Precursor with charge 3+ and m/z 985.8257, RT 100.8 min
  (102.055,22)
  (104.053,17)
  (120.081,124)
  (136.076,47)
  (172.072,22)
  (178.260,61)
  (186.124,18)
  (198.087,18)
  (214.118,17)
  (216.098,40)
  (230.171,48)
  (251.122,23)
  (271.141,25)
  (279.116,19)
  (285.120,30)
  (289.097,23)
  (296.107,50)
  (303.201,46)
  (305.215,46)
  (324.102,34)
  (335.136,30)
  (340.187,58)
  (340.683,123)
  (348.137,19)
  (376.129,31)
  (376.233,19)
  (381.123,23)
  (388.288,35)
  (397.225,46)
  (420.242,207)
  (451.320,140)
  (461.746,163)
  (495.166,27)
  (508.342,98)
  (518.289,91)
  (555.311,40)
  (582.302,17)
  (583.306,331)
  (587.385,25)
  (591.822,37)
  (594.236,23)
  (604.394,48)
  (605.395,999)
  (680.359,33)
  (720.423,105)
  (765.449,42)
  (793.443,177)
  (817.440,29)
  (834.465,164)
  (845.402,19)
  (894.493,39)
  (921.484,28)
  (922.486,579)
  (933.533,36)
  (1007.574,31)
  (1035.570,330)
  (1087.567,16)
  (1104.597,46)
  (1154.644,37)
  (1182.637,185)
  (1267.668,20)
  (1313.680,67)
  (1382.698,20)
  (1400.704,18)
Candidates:
1. [TMTpro]-DYPLELFMSQC[Carbamidomethyl]YGNVNDPGK[TMTpro]	0.99
Elemental formula: C119[13C]14H201N27[15N]4O40S2
Precursor mass error: +3.8 ppm
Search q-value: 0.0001
Measured neutral mass: 2954.455 Da
Order taken from the database: Q10-C11, G13-N14
Fragment assignments:
102.055 → immonium E
104.053 → immonium M
120.081 → immonium F
136.076 → immonium Y
172.072 → int(GN)
186.124 → int(NV-CO)
198.087 → int(SQ-H2O)
214.118 → int(NV)
216.098 → int(SQ)
251.122 → int(FM-CO)
271.141 → int(GNV)
279.116 → int(FM)
289.097 → int(QC[Carbamidomethyl])
296.107 → int(C[Carbamidomethyl]Y-CO)
303.201 → y3++
305.215 → intact tag
324.102 → int(C[Carbamidomethyl]Y)
335.136 → int(YGN)
340.187 → int(PLE)
376.129 → int(SQC[Carbamidomethyl])
381.123 → int(C[Carbamidomethyl]YG)
420.242 → b1
451.320 → y1
495.166 → int(C[Carbamidomethyl]YGN)
508.342 → y2
555.311 → a2
583.306 → b2
587.385 → y3-H2O
605.395 → y3
680.359 → b3
720.423 → y4
765.449 → a4
793.443 → b4
817.440 → y5-NH3
834.465 → y5
894.493 → a5
922.486 → b5
933.533 → y6
1007.574 → a6
1035.570 → b6
1087.567 → y8-NH3
1104.597 → y8
1154.644 → a7
1182.637 → b7
1267.668 → y9
1313.680 → b8
1382.698 → b9-H2O
1400.704 → b9

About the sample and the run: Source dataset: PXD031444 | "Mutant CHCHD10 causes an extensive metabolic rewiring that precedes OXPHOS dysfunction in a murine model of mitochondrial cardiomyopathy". Origin (species): Mus musculus. Sample conditions: material: heart. Peptides were generated by digestion with trypsin. Tandem mass spectra were obtained on Orbitrap Fusion Lumos by means of HCD fragmentation.